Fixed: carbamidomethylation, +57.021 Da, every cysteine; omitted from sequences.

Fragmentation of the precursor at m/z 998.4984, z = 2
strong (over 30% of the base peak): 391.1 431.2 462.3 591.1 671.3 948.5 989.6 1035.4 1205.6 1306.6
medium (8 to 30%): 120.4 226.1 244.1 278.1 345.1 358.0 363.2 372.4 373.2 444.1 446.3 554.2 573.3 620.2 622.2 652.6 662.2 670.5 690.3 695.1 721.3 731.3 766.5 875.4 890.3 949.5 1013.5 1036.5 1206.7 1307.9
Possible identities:
- (+27.99)-NTFAEVTGLSPGVTYHFK | very likely, 85%
- another sequence or form | long shot, 15%
Modified residues: formylation on the N-terminus
Molecular formula: C92H134N22O28
Precursor error: +4.2 ppm
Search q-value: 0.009
Measured neutral mass: 1994.982 Da
Peak labels: 1306.6: y12, 391.1: b3, 591.1: b5, 462.3: b4, 1205.6: y11, 948.5: y8, 1035.4: y9, 989.6: parent-H2O 2+, 431.2: y3, 244.1: b2, 444.1: b4-H2O, 573.3: b5-H2O, 363.2: a3, 695.1: y5, 1036.5: y9 M+1, 1206.7: y11 M+1, 226.1: b2-H2O, 690.3: b6, 662.2: a6, 949.5: y8 M+1, 373.2: b3-H2O

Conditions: organism=Sus scrofa domesticus. The sample: strain: Duroc; material: seminal plasma extracellular vesicles; method: nano-LC C18, Orbitrap Fusion Lumos, positive mode, data-dependent acquisition. Digestion enzyme: trypsin. Fragmentation type: HCD. Fragments were measured at unit resolution, so match them within 0.5 m/z.